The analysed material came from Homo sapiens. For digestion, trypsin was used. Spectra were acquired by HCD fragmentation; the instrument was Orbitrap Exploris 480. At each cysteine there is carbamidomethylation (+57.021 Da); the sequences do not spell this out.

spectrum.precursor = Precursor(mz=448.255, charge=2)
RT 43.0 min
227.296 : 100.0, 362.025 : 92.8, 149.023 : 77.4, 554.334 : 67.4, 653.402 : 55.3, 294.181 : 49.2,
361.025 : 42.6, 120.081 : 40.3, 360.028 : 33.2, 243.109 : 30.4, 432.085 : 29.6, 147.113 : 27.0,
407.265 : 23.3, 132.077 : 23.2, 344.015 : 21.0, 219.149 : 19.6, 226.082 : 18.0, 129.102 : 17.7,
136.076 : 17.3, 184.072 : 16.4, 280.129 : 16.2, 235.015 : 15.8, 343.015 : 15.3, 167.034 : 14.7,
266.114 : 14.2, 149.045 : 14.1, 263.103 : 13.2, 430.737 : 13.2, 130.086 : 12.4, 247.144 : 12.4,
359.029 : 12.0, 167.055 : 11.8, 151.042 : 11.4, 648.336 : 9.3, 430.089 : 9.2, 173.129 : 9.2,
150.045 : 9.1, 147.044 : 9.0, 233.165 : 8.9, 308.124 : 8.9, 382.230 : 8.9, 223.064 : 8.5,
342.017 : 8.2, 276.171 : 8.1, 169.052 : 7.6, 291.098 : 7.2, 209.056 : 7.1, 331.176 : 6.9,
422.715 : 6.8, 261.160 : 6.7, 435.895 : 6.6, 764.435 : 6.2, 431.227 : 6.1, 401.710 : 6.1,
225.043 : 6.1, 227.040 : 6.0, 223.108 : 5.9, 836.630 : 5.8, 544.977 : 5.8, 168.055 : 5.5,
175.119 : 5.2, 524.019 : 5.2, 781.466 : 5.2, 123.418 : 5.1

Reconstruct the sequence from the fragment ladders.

At charge 2+, a precursor m/z of 448.255 gives a neutral mass of 894.495 Da.

y ions: C-terminus first, starting mass water plus a proton (19.018):
y1 147.113: +128.095 = K
y2 294.181: +147.068 = F
y3 407.265: +113.084 = L/I
y4 554.334: +147.069 = F
y5 653.402: +99.068 = V
y6 781.466: +128.064 = Q
End of the y ladder to MH+: 114.04 = N

The assignment is NQVFLFK, and calculation gives its mass as 894.496 Da. Telling L from I takes more than these masses.

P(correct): 99%
Peaks accounted for:
- imm. F, 120.081
- y(1)-H2O+, 129.102
- y(1)-NH3+, 130.086
- y(1)+, 147.113
- b(2)-NH3+, 226.082
- b(2)+, 243.109
- y(2)-H2O+, 276.171
- y(2)+, 294.181
- y(3)+, 407.265
- y(4)+, 554.334
- y(5)+, 653.402
- y(6)-NH3+, 764.435
- y(6)+, 781.466